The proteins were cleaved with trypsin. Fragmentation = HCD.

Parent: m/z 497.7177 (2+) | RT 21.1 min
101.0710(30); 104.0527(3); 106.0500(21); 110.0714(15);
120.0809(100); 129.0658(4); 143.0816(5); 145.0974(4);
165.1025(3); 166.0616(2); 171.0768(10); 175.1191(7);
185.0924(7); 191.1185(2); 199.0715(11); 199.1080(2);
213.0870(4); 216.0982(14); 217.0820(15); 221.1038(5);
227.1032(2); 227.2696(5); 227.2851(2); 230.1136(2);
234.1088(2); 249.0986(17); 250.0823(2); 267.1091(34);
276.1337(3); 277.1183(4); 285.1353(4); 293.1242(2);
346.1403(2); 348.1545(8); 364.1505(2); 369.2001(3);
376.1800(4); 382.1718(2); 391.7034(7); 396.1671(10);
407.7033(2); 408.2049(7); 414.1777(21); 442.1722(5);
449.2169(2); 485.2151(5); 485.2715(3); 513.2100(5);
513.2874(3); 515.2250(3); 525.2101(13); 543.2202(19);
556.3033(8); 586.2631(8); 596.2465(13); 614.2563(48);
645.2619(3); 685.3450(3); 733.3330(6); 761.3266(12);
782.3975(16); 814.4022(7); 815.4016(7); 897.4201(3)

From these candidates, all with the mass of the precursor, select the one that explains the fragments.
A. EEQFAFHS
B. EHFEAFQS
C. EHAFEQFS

Answer: B, EHFEAFQS.

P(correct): 0.99
Assigned peaks: y1 +S (106.05) | y2 +Q (234.11) | b2 +EH (267.11) | b3 +F (414.18) | b4 +E (543.22) | b5 +A (614.26) | b6 +F (761.33) | y2-H2O (216.10) | y2-NH3 (217.08) | y3-NH3 (364.15) | b2-H2O (249.10) | b3-H2O (396.17) | b4-H2O (525.21) | b5-H2O (596.25) | a4 (515.23) | a5 (586.26) | a6 (733.33) | internal FQ (276.13) | internal FE (277.12) | internal HF (285.14) | internal FEA (348.15) | internal HFEA (485.22) | imm(Q) (101.07) | imm(H) (110.07) | imm(F) (120.08)